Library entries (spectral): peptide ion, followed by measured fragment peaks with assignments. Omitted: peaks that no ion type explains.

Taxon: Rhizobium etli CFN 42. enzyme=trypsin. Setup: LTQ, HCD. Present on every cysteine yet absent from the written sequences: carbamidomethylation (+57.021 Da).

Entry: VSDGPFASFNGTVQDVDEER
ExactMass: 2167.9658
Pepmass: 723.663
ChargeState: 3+
MZ: [120.0812, 175.1195, 187.1083, 304.1624, 433.2051, 548.2321, 647.3010, 674.3120, 762.3267, 872.3776, 873.3644, 890.3876, 989.4537, 1147.5250, 1162.5255]
int: [0.178, 0.330, 0.210, 0.212, 0.246, 0.373, 0.394, 0.146, 0.768, 0.142, 0.361, 1.000, 0.401, 0.154, 0.181]
annotation: ["immonium F", "y1+", "b2+", "y2+", "y3+", "y4+", "y5+", "b7+", "y6+", "y7-H2O+", "y7-NH3+", "y7+", "y8+", "y10+", "b12-H2O+"]
Reliability: 99%